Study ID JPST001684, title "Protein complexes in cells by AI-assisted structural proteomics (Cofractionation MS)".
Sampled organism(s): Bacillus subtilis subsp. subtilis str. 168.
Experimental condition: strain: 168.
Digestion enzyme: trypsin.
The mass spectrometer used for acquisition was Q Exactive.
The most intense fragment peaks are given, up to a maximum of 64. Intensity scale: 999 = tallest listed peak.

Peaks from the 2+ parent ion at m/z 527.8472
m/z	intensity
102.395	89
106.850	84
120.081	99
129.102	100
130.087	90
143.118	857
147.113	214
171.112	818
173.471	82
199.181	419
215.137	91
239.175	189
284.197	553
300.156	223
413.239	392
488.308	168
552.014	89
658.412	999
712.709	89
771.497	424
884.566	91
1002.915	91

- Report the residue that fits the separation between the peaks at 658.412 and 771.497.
  The interval measures 113.085 and matches leucine or isoleucine (L/I), residue mass 113.084.

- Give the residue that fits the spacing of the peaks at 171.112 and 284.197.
  They sit 113.085 apart, and that matches leucine or isoleucine (L/I) (residue mass 113.084).

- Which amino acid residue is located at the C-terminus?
  K, lysine.

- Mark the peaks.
  658.412 is y6 | 143.118 is a2 | 171.112 is b2 | 284.197 is b3 | 771.497 is y7 | 413.239 is internal IGIE | 300.156 is internal GIE | 147.113 is y1 | 488.308 is y4 | 129.102 is y1-H2O | 130.087 is y1-NH3

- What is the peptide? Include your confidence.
  GLLIGIELVK [very high]

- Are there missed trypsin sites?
  The peptide contains none.

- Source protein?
  Uncharacterized aminotransferase YhxA (yhxA, P33189), residues 373 to 382.

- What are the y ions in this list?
  y1, y4, y6 and y7.

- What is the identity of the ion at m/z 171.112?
  That peak, m/z 171.112, is b2: the first 2 residues (GL), charge 1+.